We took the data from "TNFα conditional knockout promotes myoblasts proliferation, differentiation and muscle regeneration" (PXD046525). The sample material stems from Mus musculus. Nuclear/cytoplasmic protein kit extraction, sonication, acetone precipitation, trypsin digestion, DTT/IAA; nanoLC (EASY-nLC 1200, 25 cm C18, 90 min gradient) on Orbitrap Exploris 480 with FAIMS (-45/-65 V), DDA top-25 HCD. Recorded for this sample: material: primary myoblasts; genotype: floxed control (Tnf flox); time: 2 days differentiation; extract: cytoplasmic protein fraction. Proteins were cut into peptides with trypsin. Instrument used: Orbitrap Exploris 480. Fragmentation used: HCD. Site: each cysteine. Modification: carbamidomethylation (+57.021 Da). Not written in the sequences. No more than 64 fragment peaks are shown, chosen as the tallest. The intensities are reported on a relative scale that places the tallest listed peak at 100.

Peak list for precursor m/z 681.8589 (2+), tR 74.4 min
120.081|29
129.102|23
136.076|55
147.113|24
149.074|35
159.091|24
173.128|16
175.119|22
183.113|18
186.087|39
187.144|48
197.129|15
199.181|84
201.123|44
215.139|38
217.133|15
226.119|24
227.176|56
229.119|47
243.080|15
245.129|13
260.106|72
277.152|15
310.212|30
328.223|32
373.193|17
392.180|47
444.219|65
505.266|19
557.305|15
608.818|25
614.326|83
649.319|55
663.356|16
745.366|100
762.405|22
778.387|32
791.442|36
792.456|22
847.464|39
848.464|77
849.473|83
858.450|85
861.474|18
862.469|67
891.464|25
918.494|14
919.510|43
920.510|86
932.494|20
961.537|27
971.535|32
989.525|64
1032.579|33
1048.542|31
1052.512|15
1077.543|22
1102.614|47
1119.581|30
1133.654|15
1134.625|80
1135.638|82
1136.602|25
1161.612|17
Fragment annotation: {"immonium Y": 136.076, "y1": 175.119, "a2": 201.123, "b2": 229.119, "b3": 392.180, "y4": 444.219, "b4": 505.266, "y5": 557.305, "y6": 614.326, "y7": 745.366, "y8": 858.450, "y9": 971.535}
Likeliest peptide: VEYLLMGIPGDR 99%
Mods: none | Formula: C61H99N15O18S | Calculated mass: 1361.7013 Da | Precursor mass error: +1.4 ppm | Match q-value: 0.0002 | Source protein: UV excision repair protein RAD23 homolog B (Rad23b, P54728) | Observed mass: 1361.703 Da